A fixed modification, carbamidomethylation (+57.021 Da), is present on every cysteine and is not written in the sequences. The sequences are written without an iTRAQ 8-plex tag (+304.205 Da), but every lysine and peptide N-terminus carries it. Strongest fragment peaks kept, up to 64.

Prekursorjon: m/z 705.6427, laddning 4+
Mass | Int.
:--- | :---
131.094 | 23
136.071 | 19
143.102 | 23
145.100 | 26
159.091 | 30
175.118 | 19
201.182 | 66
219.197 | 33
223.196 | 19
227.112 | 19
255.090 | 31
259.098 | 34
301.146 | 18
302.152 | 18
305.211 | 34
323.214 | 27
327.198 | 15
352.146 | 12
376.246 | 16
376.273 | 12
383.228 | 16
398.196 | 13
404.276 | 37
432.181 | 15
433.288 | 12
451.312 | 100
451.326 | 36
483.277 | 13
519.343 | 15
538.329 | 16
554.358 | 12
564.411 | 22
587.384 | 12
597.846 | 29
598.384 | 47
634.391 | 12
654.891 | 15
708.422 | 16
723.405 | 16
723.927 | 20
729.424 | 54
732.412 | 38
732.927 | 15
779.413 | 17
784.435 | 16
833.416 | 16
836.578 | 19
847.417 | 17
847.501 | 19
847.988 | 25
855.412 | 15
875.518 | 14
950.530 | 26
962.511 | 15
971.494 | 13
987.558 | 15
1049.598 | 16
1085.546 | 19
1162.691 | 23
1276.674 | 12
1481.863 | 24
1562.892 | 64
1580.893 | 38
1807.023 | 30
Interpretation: VKQDDISSVLNPSVMFK 99%
PTMs: only the fixed ones; Calculated mass: 2818.6031 Da; Error: -21.7 ppm; Matched intensity: 34%; Cleavages seen: 9 of 16; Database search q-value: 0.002
Fragment assignments:
y1 451.31
b9-H2O 1562.89
y3 729.42
y2 598.38
b9 1580.89
b8-H2O 2+ 732.41
b1 404.28
intact tag 305.21
b5 2+ 597.85
b8 1481.86
b2 836.58
b10 2+ 847.50
b13-H2O 2+ 987.56

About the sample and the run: The specimen is from Arachis hypogaea. Experimental condition: run type: fraction series; material: shell; extract: high-pH reversed-phase peptide fraction; itraq channels: mixed treatment conditions. The sample was digested using trypsin. Mass spectrometer used: TripleTOF 5600.